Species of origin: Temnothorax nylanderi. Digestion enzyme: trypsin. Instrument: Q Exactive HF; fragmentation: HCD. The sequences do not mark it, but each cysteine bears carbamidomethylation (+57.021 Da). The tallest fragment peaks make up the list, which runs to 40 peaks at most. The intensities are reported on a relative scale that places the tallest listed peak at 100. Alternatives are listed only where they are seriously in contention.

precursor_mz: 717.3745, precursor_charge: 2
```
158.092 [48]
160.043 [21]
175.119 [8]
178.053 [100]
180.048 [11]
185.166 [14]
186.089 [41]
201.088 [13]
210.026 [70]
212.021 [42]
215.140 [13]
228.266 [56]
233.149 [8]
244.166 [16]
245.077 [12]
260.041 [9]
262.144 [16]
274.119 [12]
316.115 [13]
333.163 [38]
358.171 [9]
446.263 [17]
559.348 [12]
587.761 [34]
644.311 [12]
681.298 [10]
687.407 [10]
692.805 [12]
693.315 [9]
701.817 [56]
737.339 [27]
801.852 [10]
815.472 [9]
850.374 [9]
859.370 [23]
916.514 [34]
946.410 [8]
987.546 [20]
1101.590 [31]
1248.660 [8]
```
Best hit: NAFNATQQLIADK (0.99)
Mods: none
Elemental formula: C62H100N18O21
Backbone bonds with an ion: 9 of 12
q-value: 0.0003
Order taken from the database: N1-A2, F3-N4, D12-K13
Peak annotations:
262.144 → y2+
446.263 → y4+
559.348 → y5+
687.407 → y6+
815.472 → y7+
916.514 → y8+
987.546 → y9+
1248.660 → y11+
186.089 → b2+
1101.590 → b10+
158.092 → a2+
358.171 → TQQ internal